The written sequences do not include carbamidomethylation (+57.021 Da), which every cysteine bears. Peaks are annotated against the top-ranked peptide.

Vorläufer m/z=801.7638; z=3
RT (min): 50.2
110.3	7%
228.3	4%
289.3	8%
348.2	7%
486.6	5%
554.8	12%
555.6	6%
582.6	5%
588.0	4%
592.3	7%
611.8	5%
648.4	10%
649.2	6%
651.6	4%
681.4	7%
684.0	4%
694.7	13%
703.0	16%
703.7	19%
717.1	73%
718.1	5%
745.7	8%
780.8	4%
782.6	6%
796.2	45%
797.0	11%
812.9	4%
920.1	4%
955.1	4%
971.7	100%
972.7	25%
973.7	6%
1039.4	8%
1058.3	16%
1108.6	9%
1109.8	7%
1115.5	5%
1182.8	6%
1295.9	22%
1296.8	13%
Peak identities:
  289.3 y3 +GGR
  745.7 y7
  971.7 y9 +PE
  486.6 y9++
  1108.6 y10 +H
  554.8 y10++
  611.8 y11++ +L
  955.1 y18++
  1039.4 y20++ +PA
  228.3 b2 +AR
  582.6 b6
  782.6 b8 +TV
  1182.8 b12
  1295.9 b13 +L
  648.4 b13++
  717.1 b14++ +H
  1058.3 b20++
  796.2 precursor-H2O+++
  110.3 Imm-H
  972.7 y9 M+1
  1109.8 y10 M+1
  1296.8 b13 M+1
Likeliest peptide: ARVPASTVTQGNLHPETLIEGGR 0.99
Theoretical neutral mass: 2402.2666 Da; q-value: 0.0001; Protein match: Uroporphyrinogen decarboxylase (hemE, A0AAX3WLZ1); Position in protein: 302-324; Observed mass: 2402.270 Da

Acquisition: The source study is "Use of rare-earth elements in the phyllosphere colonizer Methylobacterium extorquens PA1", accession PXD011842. The sample was obtained from Methylorubrum extorquens PA1. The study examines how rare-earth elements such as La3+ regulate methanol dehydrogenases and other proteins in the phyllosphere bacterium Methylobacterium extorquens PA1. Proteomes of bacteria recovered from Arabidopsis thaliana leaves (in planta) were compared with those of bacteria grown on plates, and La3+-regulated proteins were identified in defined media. Digestion enzyme: trypsin. Instrument used: Orbitrap Fusion. Fragmentation used: HCD. Fragment tolerance: 0.5 m/z.